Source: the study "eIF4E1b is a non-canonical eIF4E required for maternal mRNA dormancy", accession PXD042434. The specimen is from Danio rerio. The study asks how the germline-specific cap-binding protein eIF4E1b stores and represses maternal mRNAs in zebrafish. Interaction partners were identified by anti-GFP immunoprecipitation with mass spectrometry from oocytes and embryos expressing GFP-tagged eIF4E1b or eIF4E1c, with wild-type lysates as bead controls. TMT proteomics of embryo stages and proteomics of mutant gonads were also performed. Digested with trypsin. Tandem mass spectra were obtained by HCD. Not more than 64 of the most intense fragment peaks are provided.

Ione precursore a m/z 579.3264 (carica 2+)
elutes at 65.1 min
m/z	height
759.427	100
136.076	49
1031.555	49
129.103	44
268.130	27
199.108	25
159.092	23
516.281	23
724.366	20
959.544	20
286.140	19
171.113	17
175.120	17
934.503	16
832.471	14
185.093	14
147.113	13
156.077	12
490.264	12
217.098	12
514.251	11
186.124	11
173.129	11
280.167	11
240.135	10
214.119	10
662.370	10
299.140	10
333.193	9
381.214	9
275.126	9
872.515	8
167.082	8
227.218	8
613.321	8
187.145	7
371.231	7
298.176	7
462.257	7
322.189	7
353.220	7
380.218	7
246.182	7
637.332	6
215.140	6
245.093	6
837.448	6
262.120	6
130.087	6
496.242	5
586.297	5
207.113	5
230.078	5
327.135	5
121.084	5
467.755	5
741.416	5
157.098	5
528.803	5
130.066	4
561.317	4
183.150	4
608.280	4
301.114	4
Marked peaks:
* 147.113 = y1 +K
* 246.182 = y2 +V
* 462.257 = y4 +SE
* 662.370 = y6 +SL
* 759.427 = y7 +P
* 380.218 = y7^2
* 872.515 = y8 +I
* 959.544 = y9 +S
* 528.803 = y10^2 +P
* 199.108 = b2 +TP
* 286.140 = b3 +S
* 129.103 = y1-18
* 130.087 = y1-17
* 741.416 = y7-18
* 268.130 = b3-18
* 381.214 = b4-18
* 171.113 = a2
* 280.167 = internal-PSI-18
* 298.176 = internal-PSI
* 514.251 = internal-PSLSE
* 613.321 = internal-PSLSEV
Likeliest peptide: TPSIPSLSEVK, probability 99%
Modifications: none
Calculated mass: 1156.6340 Da
Mass error: +3.7 ppm
Matched intensity: 44%
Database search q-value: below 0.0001
Protein match: Nucleophosmin (npm1b, Q566X7)
Protein positions: 249-259
Neutral mass: 1156.638 Da